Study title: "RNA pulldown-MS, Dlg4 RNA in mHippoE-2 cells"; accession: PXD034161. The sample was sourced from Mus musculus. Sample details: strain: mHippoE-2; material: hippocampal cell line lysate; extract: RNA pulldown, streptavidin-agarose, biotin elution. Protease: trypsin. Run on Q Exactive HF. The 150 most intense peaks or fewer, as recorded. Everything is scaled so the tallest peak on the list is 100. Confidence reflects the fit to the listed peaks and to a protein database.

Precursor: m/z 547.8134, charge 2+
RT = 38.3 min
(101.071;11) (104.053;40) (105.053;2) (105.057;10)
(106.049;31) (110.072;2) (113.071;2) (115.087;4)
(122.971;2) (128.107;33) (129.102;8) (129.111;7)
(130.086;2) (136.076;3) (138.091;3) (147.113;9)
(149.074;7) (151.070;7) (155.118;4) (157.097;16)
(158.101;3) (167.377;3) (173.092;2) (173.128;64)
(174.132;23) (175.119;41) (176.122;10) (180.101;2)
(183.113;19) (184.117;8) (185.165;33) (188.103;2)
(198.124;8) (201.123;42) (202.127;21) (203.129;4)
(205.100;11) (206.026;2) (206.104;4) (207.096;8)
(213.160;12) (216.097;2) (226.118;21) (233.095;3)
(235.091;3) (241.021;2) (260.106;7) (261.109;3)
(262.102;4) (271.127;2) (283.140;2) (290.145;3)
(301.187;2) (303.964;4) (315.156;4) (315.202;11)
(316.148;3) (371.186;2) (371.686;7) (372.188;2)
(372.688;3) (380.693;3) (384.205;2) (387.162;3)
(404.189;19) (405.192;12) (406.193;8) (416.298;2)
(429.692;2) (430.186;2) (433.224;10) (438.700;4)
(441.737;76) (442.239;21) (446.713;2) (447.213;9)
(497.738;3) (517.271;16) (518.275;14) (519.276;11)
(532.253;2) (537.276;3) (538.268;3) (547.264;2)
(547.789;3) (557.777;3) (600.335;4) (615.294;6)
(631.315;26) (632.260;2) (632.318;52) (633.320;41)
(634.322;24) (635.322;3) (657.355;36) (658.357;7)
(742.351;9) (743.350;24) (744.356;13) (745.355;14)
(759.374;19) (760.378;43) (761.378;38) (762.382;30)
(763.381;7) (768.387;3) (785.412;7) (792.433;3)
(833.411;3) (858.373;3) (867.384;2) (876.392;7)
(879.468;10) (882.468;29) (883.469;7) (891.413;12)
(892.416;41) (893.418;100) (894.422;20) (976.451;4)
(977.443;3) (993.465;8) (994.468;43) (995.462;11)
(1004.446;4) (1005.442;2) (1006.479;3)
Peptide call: VLPQGPSTPAK
Confidence: very high, 99%
Calculated mass: 1093.6132 Da | Precursor error: -0.8 ppm | Cleavages seen: 6 of 10 | Source protein: Codanin-1 (Cdan1, Q8CC12) | Protein positions: 63-73 | Precursor neutral mass: 1093.612 Da
What each peak is:
ion	m/z
y1	147.113
y3	315.202
y6	600.335
y7	657.355
y8	785.412
y9	882.468
y9 2+	441.737
b2	213.160
y1-H2O	129.102
y1-NH3	130.086
y2-NH3	201.123
y8-NH3	768.387
y8-H2O 2+	384.205
y9-NH3 2+	433.224
a2	185.165
internal-PQG	283.140
Imm-Q	101.071
y9 2+ iso1	442.239
y7 iso1	658.357
y9 iso1	883.469